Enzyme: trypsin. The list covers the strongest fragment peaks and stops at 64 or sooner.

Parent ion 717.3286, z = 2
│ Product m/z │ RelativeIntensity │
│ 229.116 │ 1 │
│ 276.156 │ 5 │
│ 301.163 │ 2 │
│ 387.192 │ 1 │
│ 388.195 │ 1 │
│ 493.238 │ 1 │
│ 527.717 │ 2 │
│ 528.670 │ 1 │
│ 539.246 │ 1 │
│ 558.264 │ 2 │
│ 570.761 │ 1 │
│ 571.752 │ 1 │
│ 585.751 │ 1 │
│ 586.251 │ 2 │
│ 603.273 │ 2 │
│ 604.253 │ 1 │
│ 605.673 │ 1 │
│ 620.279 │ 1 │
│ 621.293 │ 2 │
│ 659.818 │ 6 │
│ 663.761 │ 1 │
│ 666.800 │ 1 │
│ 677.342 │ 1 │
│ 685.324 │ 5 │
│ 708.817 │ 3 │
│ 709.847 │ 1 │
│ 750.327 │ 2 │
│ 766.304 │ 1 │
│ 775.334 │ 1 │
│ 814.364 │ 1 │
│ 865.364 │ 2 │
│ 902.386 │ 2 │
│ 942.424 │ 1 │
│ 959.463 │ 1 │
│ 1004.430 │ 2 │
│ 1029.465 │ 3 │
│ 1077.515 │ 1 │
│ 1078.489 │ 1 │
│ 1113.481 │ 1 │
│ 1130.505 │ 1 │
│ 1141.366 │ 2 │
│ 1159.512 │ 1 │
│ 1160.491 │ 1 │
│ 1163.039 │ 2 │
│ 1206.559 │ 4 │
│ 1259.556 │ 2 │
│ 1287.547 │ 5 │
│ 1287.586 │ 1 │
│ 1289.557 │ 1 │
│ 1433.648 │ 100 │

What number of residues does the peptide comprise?
12 amino acid residues.

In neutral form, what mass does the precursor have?
(m/z − 1.00728) × 2 = 1432.643 Da.

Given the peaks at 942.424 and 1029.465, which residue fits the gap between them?
The interval measures 87.041 and matches serine (S), residue mass 87.032.

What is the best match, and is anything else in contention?
DLQGRDEQSEEK 0.99

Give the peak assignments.
- 276.156: y2
- 620.279: y5
- 539.246: y9++
- 603.273: y10++
- 659.818: y11++
- 229.116: b2
- 685.324: b6
- 814.364: b7
- 942.424: b8
- 1029.465: b9
- 1287.547: b11
- 387.192: y3-H2O
- 570.761: b10-H2O++
- 1259.556: a11
- 708.817: precursor-NH3++
- 1433.648: precursor